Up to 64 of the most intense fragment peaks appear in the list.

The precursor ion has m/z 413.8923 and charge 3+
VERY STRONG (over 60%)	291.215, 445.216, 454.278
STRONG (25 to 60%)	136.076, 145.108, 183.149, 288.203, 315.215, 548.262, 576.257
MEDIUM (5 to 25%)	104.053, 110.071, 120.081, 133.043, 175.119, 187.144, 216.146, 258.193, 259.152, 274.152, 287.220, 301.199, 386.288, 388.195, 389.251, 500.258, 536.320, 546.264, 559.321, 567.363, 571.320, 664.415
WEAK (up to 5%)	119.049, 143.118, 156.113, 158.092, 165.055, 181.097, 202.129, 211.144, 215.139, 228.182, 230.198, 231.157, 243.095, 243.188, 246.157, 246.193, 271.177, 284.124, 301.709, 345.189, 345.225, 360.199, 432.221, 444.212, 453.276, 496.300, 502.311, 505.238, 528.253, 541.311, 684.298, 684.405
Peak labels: y1 +K[iTRAQ4plex] (291.215), y2 +Y (454.278), y3 +I (567.363), y4 +P (664.415), b1 +[iTRAQ4plex]-N (259.152), b2 +E (388.195), b3 +G (445.216), b4 +M (576.257), a1 (231.157), a2 (360.199), a4 (548.262), int PI-CO (183.149), int PI (211.144), Imm-M (104.053), Imm-Y (136.076), tag ion (145.108)
Peptide: [iTRAQ4plex]-NEGMPIYK[iTRAQ4plex]
How sure: 99%
Close rivals: nothing close
Modifications: an iTRAQ 4-plex tag on the N-terminus and an iTRAQ 4-plex tag on K8 | Theoretical neutral mass: 1238.6573 Da | Explained intensity: 60% | Cleavages seen: 7 of 7 | Source protein: DnaJ homolog subfamily A member 4 (Dnaja4, Q9JMC3) | Position in protein: 306-313 | Taxon: Mus musculus

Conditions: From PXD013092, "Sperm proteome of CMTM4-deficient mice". The sample material stems from Mus musculus. Sample details: material: sperm; itraq mix: Cmtm4 knockout and wild type. Protease used: trypsin. Spectra from Q Exactive.